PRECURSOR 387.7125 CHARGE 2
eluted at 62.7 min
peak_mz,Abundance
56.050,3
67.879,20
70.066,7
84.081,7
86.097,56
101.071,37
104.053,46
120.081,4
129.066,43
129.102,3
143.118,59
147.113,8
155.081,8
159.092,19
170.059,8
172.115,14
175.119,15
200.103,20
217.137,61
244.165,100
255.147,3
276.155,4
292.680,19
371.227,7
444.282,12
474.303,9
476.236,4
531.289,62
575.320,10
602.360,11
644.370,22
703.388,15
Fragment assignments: 147.113 y1; 244.165 y2; 444.282 y4; 575.320 y5; 129.066 b2; 200.103 b3; 129.102 y1-H2O; 101.071 a2; 70.066 Imm-P; 84.081 Imm-K-NH3; 86.097 Imm-L/I; 104.053 Imm-M
Top candidate: AGAMSIPK (99%)
PTMs: none
Molecular formula: C33H59N9O10S
Theoretical neutral mass: 773.4106 Da
Share of listed intensity explained: 49%
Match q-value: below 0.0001
Protein match: Ribonuclease R (rnr, Q88DE6)
Protein's organism: Pseudomonas putida
Order not shown by the fragments: A1-G2, S5-I6

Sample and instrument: Organism(s): Pseudomonas putida KT2440. The proteins underwent trypsin digestion. The instrument was LTQ Orbitrap XL.